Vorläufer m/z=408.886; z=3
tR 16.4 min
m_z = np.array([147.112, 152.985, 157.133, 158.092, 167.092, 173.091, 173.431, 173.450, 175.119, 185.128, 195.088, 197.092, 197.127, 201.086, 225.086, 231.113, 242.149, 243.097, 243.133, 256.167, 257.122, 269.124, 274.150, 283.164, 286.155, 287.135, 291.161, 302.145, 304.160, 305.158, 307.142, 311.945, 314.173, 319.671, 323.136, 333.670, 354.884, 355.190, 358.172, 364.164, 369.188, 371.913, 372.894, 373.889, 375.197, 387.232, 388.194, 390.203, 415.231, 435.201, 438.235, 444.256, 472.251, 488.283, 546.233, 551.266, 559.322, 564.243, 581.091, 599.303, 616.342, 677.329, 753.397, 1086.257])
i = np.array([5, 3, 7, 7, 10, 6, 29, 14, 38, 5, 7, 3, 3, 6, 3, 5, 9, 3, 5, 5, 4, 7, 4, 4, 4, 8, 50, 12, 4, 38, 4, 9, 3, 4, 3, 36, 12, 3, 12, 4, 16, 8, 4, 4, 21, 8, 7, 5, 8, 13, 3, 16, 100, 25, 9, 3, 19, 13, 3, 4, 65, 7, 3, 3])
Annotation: no assignments
Likeliest peptide: no reliable match
Precursor neutral mass: 1223.636 Da

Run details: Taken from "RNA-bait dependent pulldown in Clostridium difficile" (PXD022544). This one is from Clostridioides difficile 630. Sample details: strain: 630; material: cell lysate; extract: RNA-bait pull-down eluate (streptavidin beads). Protease used: trypsin. The measurements used Orbitrap Fusion as the mass spectrometer and HCD for fragmentation.